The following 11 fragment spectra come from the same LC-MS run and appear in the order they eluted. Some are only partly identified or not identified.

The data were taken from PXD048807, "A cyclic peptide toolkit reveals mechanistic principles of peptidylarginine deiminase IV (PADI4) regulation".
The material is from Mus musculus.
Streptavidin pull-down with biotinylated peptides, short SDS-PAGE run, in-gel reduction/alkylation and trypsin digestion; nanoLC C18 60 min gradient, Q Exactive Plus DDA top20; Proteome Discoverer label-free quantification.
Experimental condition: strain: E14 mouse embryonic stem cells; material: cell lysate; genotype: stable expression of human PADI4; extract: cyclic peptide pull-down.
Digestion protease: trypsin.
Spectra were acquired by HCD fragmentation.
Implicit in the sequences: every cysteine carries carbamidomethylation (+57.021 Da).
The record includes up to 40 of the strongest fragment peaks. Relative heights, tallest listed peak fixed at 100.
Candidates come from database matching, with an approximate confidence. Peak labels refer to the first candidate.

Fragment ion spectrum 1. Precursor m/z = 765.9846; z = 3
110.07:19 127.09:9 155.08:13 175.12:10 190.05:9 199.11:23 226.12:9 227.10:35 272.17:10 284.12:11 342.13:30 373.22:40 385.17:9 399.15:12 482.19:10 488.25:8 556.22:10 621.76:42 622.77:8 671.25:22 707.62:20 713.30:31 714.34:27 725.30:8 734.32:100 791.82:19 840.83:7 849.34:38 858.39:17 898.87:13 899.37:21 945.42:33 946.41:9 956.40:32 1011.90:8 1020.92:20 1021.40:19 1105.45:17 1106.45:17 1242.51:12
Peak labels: 110.07 imm. H, 127.09 internal-GP-CO, 155.08 internal-GP, 175.12 y1, 199.11 internal-TP, 226.12 internal-PQ, 227.10 internal-PE, 272.17 y2, 284.12 internal-GPE, 342.13 internal-PED, 373.22 y3, 385.17 b4, 399.15 internal-GPED, 482.19 b5-H2O, 488.25 y4, 556.22 internal-PEDVD, 621.76 y11^2+, 671.25 internal-PEDVDD, 713.30 y19^3+, 714.34 y6, 725.30 y13-H2O^2+, 734.32 y13^2+, 791.82 b15^2+, 840.83 y15-NH3^2+, 849.34 y15^2+, 858.39 y8, 898.87 y16^2+, 899.37 y16^2+ isotope, 945.42 y9, 956.40 y17^2+, 1011.90 y18-H2O^2+, 1020.92 y18^2+, 1105.45 y10, 1106.45 y10 isotope, 1242.51 y11
First choice: TGPEDVDDPQHCSGSPEDTPR (0.99)
Elemental formula: C91H138N28O40S | Calculated mass: 2294.9346 Da | Backbone bonds with an ion: 15 of 20 | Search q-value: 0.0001 | Order taken from the database: T1-G2, P9-Q10, G14-S15, P16-E17

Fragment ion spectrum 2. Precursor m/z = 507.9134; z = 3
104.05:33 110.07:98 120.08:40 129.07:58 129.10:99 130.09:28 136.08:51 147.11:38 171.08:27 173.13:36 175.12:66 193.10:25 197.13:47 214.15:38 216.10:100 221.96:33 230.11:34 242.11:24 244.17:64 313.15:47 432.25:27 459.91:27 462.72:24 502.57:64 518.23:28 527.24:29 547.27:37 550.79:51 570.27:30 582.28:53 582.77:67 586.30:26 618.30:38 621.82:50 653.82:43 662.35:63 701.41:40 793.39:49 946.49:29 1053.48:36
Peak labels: 104.05 imm. M, 120.08 imm. F, 129.10 y1-H2O, 130.09 y1-NH3, 147.11 y1, 216.10 b2, 244.17 y2, 547.27 y9^2+, 586.30 y11-CH4SO^2+, 618.30 y11^2+, 621.82 y12-CH4SO^2+, 653.82 y12^2+, 701.41 y6, 946.49 y8
First choice: TNAAAM[+15.9949]NMGRPFPK (0.95)
Elemental formula: C64H104N20O19S2 | Calculated mass: 1520.7228 Da | Backbone bonds with an ion: 7 of 13 | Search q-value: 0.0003 | Order taken from the database: T1-N2, N7-M8, G9-F12

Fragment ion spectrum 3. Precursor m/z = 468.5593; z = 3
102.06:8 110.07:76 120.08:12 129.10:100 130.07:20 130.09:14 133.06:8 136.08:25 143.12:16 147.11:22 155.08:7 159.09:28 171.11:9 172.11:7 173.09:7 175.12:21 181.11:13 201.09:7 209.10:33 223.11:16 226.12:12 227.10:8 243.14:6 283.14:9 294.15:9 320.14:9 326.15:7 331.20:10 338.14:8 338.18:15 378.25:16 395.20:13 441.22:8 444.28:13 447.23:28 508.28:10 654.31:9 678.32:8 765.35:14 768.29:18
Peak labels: 102.06 imm. E, 110.07 imm. H, 129.10 y1-H2O, 130.09 y1-NH3, 147.11 y1, 159.09 imm. W, 181.11 a2, 209.10 b2, 294.15 y2, 320.14 b3-H2O, 331.20 y3-CH4SO, 338.14 b3, 395.20 y3, 444.28 y4-CH4SO, 447.23 parent-CH4SO^3+, 508.28 y4, 768.29 b6
First choice: HAEEWDKITM[+15.9949]K (0.99)
Elemental formula: C61H94N16O20S | Calculated mass: 1402.6551 Da | Backbone bonds with an ion: 7 of 10 | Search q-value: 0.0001 | Order taken from the database: H1-A2, E4-D6

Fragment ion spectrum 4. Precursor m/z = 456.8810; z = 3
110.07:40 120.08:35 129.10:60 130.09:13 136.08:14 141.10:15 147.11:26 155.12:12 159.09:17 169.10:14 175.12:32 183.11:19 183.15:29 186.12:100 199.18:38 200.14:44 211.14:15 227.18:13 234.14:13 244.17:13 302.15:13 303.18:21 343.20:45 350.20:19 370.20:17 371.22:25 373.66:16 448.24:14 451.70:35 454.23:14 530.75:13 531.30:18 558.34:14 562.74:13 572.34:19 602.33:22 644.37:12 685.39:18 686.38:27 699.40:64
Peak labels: 129.10 y1-H2O, 130.09 y1-NH3, 147.11 y1, 159.09 imm. W, 200.14 a2, 562.74 y8-NH3^2+
First choice: NLQM[+15.9949]WEEM[+15.9949]KK (0.60)

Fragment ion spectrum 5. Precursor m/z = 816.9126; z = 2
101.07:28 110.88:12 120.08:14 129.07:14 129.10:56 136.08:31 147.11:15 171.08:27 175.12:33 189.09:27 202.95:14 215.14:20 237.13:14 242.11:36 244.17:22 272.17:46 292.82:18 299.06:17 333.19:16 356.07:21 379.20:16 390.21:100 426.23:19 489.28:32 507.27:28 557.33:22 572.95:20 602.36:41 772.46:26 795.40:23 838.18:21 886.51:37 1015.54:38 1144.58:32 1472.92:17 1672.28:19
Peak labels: 101.07 imm. Q, 171.08 b2-H2O, 175.12 y1, 189.09 b2, 242.11 b3-H2O, 333.19 y3, 390.21 y4, 489.28 y5, 602.36 y6, 772.46 y8, 886.51 y9, 1015.54 y10, 1144.58 y11
First choice: STATQEENGLLVGGTR (0.99)
Elemental formula: C66H113N21O27 | Calculated mass: 1631.8115 Da | Backbone bonds with an ion: 10 of 15 | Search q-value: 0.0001 | Order taken from the database: S1-T2, A3-Q5, G9-L10, G14-T15

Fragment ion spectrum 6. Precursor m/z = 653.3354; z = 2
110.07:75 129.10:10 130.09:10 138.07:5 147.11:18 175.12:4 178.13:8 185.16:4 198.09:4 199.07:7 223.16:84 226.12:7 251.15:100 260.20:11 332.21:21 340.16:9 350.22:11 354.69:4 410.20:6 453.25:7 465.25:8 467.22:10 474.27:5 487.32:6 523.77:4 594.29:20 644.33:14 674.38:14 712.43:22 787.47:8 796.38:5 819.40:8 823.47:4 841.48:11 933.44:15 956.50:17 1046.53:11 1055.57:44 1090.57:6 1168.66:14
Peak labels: 175.12 y1, 198.09 b2-H2O, 199.07 b2-NH3, 474.27 y4, 644.33 parent-H2O^2+, 674.38 y6, 787.47 y7, 1090.57 y10
First choice: QSSSEISLAVER (0.90)
Elemental formula: C53H92N16O22 | Calculated mass: 1304.6572 Da | Backbone bonds with an ion: 5 of 11 | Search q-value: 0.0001 | Order taken from the database: Q1-S2, S3-E5, S7-L8, A9-E11
Apparently also in the isolation window: HLVDEPQNLIK (2+, m/z 653.36): 147.11 y1, 251.15 b2, 260.20 y2, 350.22 b3, 465.25 b4, 487.32 y4, 594.29 b5, 712.43 y6, 819.40 b7, 841.48 y7, 933.44 b8, 956.50 y8, 1046.53 b9, 1055.57 y9, 1168.66 y10

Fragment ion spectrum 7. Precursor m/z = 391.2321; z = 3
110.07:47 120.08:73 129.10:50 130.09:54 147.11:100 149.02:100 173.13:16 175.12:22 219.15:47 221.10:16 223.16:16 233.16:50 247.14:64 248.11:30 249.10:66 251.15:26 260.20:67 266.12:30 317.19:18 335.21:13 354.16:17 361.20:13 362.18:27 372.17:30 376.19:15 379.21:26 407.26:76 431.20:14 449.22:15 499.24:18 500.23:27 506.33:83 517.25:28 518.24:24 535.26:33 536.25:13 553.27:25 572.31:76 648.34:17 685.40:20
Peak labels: 110.07 imm. H, 120.08 imm. F, 129.10 y1-H2O, 130.09 y1-NH3, 147.11 y1, 219.15 internal-VF-CO, 223.16 internal-HL-CO, 247.14 internal-VF, 248.11 b2-H2O, 249.10 b2-NH3, 251.15 internal-HL, 260.20 y2, 266.12 b2, 361.20 b3-H2O, 362.18 b3-NH3, 379.21 b3, 407.26 y3, 449.22 b4-NH3, 506.33 y4, 535.26 b5-H2O, 553.27 b5, 648.34 b6-H2O
First choice: QHLSSIVFIK (0.99)
Elemental formula: C55H90N14O14 | Calculated mass: 1170.6761 Da | Backbone bonds with an ion: 7 of 9 | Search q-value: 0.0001 | Order taken from the database: Q1-H2

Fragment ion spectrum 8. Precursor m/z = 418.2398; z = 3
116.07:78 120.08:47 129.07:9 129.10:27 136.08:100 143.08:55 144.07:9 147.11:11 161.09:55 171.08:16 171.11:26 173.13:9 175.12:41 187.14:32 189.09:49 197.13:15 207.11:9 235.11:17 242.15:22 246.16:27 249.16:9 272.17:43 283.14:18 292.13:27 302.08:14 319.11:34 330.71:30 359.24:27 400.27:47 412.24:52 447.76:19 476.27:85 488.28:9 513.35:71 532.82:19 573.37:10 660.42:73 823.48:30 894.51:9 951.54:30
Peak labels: 120.08 imm. F, 129.07 internal-GA, 136.08 imm. Y, 161.09 a2, 171.08 b2-H2O, 171.11 internal-IG, 175.12 y1, 189.09 b2, 207.11 internal-AY-CO, 235.11 internal-AY, 242.15 internal-IGA, 272.17 y2, 292.13 internal-GAY, 330.71 y5^2+, 400.27 y3, 412.24 y6^2+, 447.76 y7^2+, 476.27 y8^2+, 513.35 y4, 532.82 y9^2+, 660.42 y5, 823.48 y6, 894.51 y7, 951.54 y8
First choice: STIGAYFLKPR (0.99)
Elemental formula: C59H93N15O15 | Calculated mass: 1251.6976 Da | Backbone bonds with an ion: 9 of 10 | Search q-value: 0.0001 | Order taken from the database: S1-T2

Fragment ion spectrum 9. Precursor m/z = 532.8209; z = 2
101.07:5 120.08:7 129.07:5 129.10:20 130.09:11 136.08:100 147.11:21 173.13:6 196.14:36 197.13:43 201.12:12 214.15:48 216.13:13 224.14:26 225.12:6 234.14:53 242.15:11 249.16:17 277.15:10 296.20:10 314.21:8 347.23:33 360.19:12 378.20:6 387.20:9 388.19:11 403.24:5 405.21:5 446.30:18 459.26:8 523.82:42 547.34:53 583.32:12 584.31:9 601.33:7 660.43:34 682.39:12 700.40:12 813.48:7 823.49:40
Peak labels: 101.07 a1, 129.10 y1-H2O, 130.09 y1-NH3, 136.08 imm. Y, 147.11 y1, 173.13 internal-TV-CO, 201.12 internal-TV, 214.15 a2, 216.13 y2-H2O, 224.14 b2-H2O, 225.12 b2-NH3, 234.14 y2, 242.15 b2, 249.16 internal-LY-CO, 277.15 internal-LY, 296.20 internal-LTV-H2O, 314.21 internal-LTV, 347.23 y3, 360.19 internal-YLT-H2O, 378.20 internal-YLT, 387.20 b3-H2O, 388.19 b3-NH3, 403.24 y7-H2O^2+, 405.21 b3, 446.30 y4, 523.82 parent-H2O^2+, 547.34 y5, 601.33 b5-H2O, 660.43 y6, 700.40 b6-H2O, 813.48 b7-H2O, 823.49 y7
First choice: QLYLTVLSK (0.99)
Elemental formula: C50H85N11O14 | Calculated mass: 1063.6277 Da | Backbone bonds with an ion: 7 of 8 | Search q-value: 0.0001 | Order taken from the database: Q1-L2

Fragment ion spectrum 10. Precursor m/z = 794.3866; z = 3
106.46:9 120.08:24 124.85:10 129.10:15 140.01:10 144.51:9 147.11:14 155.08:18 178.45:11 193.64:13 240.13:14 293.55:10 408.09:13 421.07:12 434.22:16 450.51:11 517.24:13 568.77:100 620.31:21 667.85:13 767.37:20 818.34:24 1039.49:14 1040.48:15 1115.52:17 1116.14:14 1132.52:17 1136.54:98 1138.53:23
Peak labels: 120.08 imm. F, 129.10 y1-H2O, 147.11 y1, 155.08 internal-PG, 240.13 b3-H2O, 434.22 y4, 517.24 internal-PGSQF, 568.77 y10^2+, 620.31 y5, 767.37 y6, 1039.49 y9, 1115.52 b11-NH3, 1132.52 b11, 1136.54 y10
First choice: GSLSSCLQEGLIPGSQFWDATK (0.90)
Elemental formula: C104H161N27O35S | Calculated mass: 2380.1369 Da | Backbone bonds with an ion: 7 of 21 | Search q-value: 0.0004 | Order taken from the database: G1-L11, G14-Q16, D19-T21

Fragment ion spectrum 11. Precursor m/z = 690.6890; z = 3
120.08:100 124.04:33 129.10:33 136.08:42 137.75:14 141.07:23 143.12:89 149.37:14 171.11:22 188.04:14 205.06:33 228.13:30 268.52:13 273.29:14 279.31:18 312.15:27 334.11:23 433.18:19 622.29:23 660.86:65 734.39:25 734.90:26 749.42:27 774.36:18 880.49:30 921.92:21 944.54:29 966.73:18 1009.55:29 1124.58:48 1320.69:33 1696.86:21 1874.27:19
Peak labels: 120.08 imm. F, 129.10 y1-H2O, 136.08 imm. Y, 143.12 a2, 171.11 b2, 205.06 internal-GM[+15.9949], 228.13 b3, 312.15 internal-PVD, 334.11 internal-GM[+15.9949]E, 660.86 y10^2+, 734.39 y11^2+, 749.42 y5, 1009.55 y7, 1124.58 y8, 1320.69 y10
First choice: GLGM[+15.9949]EVFPVDFIYRPWK (0.90)
Elemental formula: C100H144N22O24S | Calculated mass: 2069.0445 Da | Backbone bonds with an ion: 7 of 16 | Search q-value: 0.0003 | Order taken from the database: G1-L2, M4-V6, P8-V9, F11-I12, Y13-K17